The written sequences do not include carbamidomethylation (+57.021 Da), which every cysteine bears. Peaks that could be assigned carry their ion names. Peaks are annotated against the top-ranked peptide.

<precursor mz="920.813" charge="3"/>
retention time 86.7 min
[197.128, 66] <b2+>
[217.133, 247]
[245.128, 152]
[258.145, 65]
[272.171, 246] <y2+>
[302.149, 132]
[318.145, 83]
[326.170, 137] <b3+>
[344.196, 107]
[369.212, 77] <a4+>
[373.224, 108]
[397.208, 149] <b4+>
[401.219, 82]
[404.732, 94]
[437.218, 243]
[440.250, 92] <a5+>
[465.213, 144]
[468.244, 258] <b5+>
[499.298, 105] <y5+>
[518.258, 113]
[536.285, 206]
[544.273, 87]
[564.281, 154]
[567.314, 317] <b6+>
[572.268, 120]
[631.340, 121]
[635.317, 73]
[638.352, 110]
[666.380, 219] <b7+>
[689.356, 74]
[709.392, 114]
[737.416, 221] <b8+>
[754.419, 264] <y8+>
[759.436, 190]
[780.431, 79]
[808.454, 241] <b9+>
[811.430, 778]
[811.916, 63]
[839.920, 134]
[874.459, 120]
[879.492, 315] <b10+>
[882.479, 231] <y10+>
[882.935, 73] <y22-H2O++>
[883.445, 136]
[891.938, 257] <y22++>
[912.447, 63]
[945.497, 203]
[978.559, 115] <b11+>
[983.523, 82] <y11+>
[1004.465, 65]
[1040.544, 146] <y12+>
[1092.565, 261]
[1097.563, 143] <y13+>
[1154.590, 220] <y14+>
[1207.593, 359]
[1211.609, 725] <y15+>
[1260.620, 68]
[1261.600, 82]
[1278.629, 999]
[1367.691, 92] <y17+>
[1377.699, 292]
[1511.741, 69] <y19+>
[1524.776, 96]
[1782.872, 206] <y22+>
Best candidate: PVEAAVVAAAVPSSGSGVGGGGTAGPGTGGLPR, high
Mods: none
Theoretical neutral mass: 2759.4202 Da
Cleavages seen: 21 of 32
Protein: Mitochondrial import receptor subunit TOM70 (TOMM70, O94826)
Position in protein: 6-38
Observed mass: 2759.417 Da
Stretches of unproven order: P1-V2, P12-S14, G15-S16, G17-V18, A24-G25, P26-T28, G29-L31, P32-R33

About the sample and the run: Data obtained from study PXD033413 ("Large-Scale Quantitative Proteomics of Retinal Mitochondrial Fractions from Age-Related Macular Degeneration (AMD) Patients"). Sample: Homo sapiens. The sample: material: retinal pigment epithelium, organelle-enriched fraction; clinical group: no AMD (Minnesota Grading System stage 1). Protease used: trypsin. These spectra were measured on Orbitrap Fusion Lumos.